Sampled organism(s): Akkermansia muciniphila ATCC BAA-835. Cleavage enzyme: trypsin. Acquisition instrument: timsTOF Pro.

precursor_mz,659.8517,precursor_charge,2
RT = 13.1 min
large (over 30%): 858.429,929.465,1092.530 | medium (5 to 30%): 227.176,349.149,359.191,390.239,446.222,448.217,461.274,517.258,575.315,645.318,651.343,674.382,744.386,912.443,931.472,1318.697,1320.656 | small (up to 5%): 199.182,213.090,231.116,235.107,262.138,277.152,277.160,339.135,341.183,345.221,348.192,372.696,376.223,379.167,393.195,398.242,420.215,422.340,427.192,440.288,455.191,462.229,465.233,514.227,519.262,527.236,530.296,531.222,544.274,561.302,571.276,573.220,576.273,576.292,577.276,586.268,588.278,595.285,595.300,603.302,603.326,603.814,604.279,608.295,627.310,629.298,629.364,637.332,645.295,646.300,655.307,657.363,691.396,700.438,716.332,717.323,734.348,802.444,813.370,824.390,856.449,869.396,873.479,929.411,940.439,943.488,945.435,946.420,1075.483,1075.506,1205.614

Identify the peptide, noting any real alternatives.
{"LIYANVQASPDK": "99%"}

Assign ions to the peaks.
a2 at 199.182 | b2 at 227.176 | YA internal at 235.107 | y2 at 262.138 | IY internal at 277.152 | y3-18 at 341.183 | IYA internal at 348.192 | YAN internal at 349.149 | y3 at 359.191 | y7^2+ at 372.696 | b3 at 390.239 | y4 at 446.222 | YANV internal at 448.217 | b4 at 461.274 | IYAN internal at 462.229 | y9^2+ at 465.233 | y5 at 517.258 | b5 at 575.315 | y11^2+ at 603.302 | y6-18 at 627.310 | y6 at 645.318 | prec-17^2+ at 651.343 | b6-17 at 657.363 | b6 at 674.382 | y7 at 744.386 | b7 at 802.444 | b8-17 at 856.449 | y8 at 858.429 | b8 at 873.479 | y9-17 at 912.443 | y9 at 929.465 | b9-17 at 943.488 | y10-17 at 1075.506 | y10 at 1092.530 | y11 at 1205.614 | prec at 1318.697

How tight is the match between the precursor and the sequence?
Error -3.0 ppm vs. calculated m/z 659.8537.

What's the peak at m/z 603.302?
For m/z 603.302, the assignment is y11^2+: the last 11 residues (IYANVQASPDK), charge 2+.

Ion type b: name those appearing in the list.
b2, b3, b4, b5, b6, b7 and b8.

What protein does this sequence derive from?
Lipocalin family protein (Amuc_1177, B2URB7), residues 158 to 169.